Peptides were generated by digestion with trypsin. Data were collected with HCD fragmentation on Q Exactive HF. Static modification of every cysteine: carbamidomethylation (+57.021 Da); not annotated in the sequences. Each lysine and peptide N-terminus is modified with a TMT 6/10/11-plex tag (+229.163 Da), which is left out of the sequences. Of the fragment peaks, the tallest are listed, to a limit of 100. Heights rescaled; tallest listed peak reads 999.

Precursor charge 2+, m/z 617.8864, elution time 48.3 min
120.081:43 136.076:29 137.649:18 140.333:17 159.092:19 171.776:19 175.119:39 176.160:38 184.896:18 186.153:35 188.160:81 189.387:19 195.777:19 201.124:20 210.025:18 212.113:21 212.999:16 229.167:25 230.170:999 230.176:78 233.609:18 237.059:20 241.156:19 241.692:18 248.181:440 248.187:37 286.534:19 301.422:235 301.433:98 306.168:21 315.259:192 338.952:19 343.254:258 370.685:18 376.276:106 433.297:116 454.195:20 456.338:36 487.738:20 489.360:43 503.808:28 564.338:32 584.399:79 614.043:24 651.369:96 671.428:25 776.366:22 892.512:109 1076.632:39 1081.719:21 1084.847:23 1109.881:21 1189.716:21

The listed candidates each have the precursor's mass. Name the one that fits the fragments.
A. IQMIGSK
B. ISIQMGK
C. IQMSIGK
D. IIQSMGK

D
Series b and y, matched ions: 3 for A, 6 for B, 4 for C and 9 for D.

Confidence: 99%
Labelled peaks: 230.170 = cleaved tag | 315.259 = a1 | 343.254 = b1 | 376.276 = y1 | 433.297 = y2 | 456.338 = b2 | 564.338 = y3 | 584.399 = b3 | 651.369 = y4 | 671.428 = b4 | 892.512 = y6